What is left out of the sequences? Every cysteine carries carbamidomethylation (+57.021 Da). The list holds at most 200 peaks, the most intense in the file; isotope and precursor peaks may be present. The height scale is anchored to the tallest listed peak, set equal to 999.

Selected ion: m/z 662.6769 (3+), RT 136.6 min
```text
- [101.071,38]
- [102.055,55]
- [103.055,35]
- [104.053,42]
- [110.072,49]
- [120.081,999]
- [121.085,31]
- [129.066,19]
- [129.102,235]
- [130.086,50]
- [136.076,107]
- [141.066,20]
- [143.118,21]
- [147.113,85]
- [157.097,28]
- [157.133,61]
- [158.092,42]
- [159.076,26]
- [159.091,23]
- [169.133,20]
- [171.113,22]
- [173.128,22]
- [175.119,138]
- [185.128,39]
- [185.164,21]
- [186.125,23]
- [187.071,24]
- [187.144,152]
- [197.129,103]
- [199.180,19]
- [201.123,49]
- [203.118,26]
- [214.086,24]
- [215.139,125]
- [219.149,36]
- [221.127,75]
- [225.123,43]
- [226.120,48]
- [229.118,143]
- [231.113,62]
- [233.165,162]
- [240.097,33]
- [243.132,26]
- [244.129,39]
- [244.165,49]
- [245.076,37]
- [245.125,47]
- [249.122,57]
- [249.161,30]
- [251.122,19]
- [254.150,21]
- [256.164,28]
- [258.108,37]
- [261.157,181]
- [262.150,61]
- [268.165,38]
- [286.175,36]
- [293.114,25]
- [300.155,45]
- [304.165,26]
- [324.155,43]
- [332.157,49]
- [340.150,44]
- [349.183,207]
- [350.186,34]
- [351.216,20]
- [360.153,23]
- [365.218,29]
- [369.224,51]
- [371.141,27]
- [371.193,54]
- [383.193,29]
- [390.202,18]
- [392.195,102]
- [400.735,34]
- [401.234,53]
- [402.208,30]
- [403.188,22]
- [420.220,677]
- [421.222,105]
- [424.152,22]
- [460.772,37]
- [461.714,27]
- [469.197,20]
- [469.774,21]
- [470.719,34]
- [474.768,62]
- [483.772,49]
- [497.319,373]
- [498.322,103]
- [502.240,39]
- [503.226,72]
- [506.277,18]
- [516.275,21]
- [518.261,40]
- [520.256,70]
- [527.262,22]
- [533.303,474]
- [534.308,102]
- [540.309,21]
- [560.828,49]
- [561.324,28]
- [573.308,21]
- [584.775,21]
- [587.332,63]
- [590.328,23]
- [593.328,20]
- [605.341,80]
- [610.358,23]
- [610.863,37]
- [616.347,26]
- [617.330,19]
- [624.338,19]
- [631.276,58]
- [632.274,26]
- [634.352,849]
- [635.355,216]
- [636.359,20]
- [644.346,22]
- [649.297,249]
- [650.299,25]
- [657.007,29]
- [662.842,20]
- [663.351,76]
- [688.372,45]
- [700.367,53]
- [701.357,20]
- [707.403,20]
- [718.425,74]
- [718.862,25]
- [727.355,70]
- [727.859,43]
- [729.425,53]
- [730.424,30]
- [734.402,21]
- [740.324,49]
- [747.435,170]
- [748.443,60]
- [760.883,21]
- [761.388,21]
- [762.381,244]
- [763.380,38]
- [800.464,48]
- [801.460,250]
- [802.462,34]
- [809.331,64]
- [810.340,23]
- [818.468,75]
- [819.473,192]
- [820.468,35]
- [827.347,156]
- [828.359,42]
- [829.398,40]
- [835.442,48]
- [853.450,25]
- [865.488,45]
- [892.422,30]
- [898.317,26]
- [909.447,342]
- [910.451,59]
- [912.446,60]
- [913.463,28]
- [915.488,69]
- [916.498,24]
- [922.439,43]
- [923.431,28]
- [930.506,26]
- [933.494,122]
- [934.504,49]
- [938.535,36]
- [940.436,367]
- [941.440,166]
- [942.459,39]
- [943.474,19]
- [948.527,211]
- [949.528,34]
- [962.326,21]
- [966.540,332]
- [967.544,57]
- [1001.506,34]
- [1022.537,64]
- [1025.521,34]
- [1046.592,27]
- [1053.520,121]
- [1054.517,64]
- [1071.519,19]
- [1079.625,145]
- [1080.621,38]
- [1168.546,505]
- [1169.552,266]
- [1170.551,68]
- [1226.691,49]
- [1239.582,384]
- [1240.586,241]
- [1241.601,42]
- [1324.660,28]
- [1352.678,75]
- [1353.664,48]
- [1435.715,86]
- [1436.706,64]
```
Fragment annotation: 634.352 [y6] | 420.220 [y4] | 1168.546 [b10] | 533.303 [y5] | 1239.582 [b11] | 940.436 [b8] | 1169.552 [b10 isotope] | 1240.586 [b11 isotope] | 635.355 [y6 isotope] | 349.183 [y3] | 747.435 [y7] | 941.440 [b8 isotope] | 827.347 [b7] | 187.144 [int. LT-CO] | 229.118 [int. LD] | 175.119 [y1] | 215.139 [int. LT] | 933.494 [y9] | 1053.520 [b9] | 421.222 [y4 isotope] | 197.129 [a2] | 534.308 [y5 isotope] | 1435.715 [b13-H2O] | 1352.678 [b12] | 818.468 [y8] | 727.355 [b13++] | 915.488 [y9-H2O] | 1170.551 [b10 2nd isotope] | 1054.517 [b9 isotope] | 262.150 [y2] | 157.133 [int. AL-CO] | 912.446 [a8] | 748.443 [y7 isotope] | 102.055 [imm(E)] | 729.425 [y7-H2O] | 934.504 [y9 isotope] | 201.123 [int. SL] | 332.157 [y3-NH3] | 740.324 [b6] | 800.464 [y8-H2O] | 245.125 [y2-NH3] | 300.155 [int. LDA] | 340.150 [b3] | 727.859 [b13++ isotope] | 225.123 [b2] | 158.092 [y1-NH3] | 518.261 [b9-H2O++] | 185.128 [int. AL] | 268.165 [int. ALT-H2O] | 101.071 [imm(Q)] | 245.076 [int. DE] | 286.175 [int. ALT] | 350.186 [y3 isotope] | 1025.521 [a9] | 470.719 [b8++] | 400.735 [y8-H2O++] | 402.208 [y4-H2O] | 730.424 [y7-H2O isotope] | 365.218 [y7-H2O++] | 1046.592 [y10] | 461.714 [b8-H2O++] | 159.076 [int. AS] | 187.071 [int. DA] | 916.498 [y9-H2O isotope] | 173.128 [int. SL-CO] | 527.262 [b9++] | 516.275 [y5-NH3] | 584.775 [b10++] | 141.066 [int. AS-H2O] | 469.197 [b4] | 636.359 [y6 2nd isotope] | 617.330 [y6-NH3]
Candidate peptides:
- [-17.0265]-QLDEDRSLLDALTLASSR (prob. 99%)
Formula: C83H140N24O32 | Theoretical neutral mass: 1985.0065 Da | Error: +1.2 ppm | Share of listed intensity explained: 49% | Backbone bonds with an ion: 15 of 17 | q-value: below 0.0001 | Protein: ATP-sensitive inward rectifier potassium channel 11 (Kcnj11, Q61743) | Protein positions: 348-365 | Species: Mus musculus | Observed mass: 1985.009 Da | Stretches of unproven order: Q1-L2, D5-R6

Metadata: The biological material was derived from Mus musculus. Conditions of this sample: genotype: wild type; material: skeletal muscle; extract: integral membrane fraction (carbonate-extracted); time: adult. Peptides were generated by digestion with trypsin.